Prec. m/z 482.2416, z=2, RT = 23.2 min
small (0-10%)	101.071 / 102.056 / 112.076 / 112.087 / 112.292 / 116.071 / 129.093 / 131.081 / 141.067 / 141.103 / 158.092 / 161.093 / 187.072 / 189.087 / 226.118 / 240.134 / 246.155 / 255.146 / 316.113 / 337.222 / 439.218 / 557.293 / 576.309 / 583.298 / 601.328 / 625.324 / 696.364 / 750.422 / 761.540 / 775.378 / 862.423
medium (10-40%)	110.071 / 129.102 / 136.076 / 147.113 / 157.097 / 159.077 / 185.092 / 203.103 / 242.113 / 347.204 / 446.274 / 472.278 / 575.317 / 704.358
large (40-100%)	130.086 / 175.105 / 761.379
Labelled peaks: imm(E) at 102.056, imm(R-NH3) at 112.087, int(TG-CO) at 131.081, int(TG-H2O) at 141.067, y1-NH3 at 158.092, int(TG) at 159.077, a2 at 175.105, b2-H2O at 185.092, int(GE) at 187.072, b2 at 203.103, b3-H2O at 242.113, y2 at 246.155, int(GEE) at 316.113, y3 at 347.204, y4 at 446.274, y5 at 575.317, y6 at 704.358, y7 at 761.379, y8 at 862.423
Proposed peptides: {"TTGEEVTAR": "99%"}
Mods: none
Calculated monoisotopic mass: 962.4669 Da
Explained intensity: 56%
Backbone bonds with an ion: 7 of 8
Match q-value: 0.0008
Source protein: Pre-mRNA-processing factor 39 (A0A8R1WG01)
Neutral mass: 962.469 Da

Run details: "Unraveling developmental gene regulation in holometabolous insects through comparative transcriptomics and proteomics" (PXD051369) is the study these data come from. The sample was prepared from Bombyx mori. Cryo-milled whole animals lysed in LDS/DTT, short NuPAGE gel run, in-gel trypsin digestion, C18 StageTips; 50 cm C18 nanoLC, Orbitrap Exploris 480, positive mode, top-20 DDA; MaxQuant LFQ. The sample: material: whole animal; time: egg, freshly laid (white); stage: egg. The digestion used trypsin. Tandem mass spectra were obtained on Orbitrap Exploris 480 by means of HCD fragmentation.